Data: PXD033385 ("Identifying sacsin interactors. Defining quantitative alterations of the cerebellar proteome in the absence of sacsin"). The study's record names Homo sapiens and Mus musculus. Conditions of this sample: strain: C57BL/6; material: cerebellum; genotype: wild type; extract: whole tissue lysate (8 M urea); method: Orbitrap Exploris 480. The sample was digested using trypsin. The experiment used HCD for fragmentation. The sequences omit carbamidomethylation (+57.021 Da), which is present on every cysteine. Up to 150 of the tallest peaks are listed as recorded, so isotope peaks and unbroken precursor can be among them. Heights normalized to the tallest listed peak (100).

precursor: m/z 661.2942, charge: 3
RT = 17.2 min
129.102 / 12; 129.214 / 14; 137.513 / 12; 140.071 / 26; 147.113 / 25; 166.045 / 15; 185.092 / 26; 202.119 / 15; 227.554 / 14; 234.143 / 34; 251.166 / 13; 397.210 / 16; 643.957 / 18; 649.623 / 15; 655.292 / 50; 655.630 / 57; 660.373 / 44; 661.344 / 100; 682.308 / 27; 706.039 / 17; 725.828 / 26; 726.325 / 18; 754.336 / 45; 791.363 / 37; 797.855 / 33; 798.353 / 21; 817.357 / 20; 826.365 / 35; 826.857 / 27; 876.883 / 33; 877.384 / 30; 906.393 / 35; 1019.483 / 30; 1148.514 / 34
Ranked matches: {"QTTGSGSSQELDHEQYSK": "very strong"}
Modifications: none | Elemental formula: C80H124N24O35 | Calculated monoisotopic mass: 1980.8661 Da | Precursor error: -2.7 ppm | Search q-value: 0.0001 | Taxon: Mus musculus | Precursor neutral mass: 1980.861 Da | Order not shown by the fragments: Q1-T2, S8-Q9, H13-Q15
Interpreted peaks: 129.102 = y1-H2O, 147.113 = y1, 202.119 = a2, 234.143 = y2, 397.210 = y3, 655.292 = parent-H2O³⁺, 655.630 = parent-H2O³⁺ 13C, 682.308 = y11²⁺, 725.828 = y12²⁺, 726.325 = y12²⁺ 13C, 754.336 = y13²⁺, 791.363 = y6, 797.855 = y14²⁺, 798.353 = y14²⁺ 13C, 817.357 = y15-H2O²⁺, 826.365 = y15²⁺, 876.883 = y16²⁺, 877.384 = y16²⁺ 13C, 906.393 = y7, 1019.483 = y8, 1148.514 = y9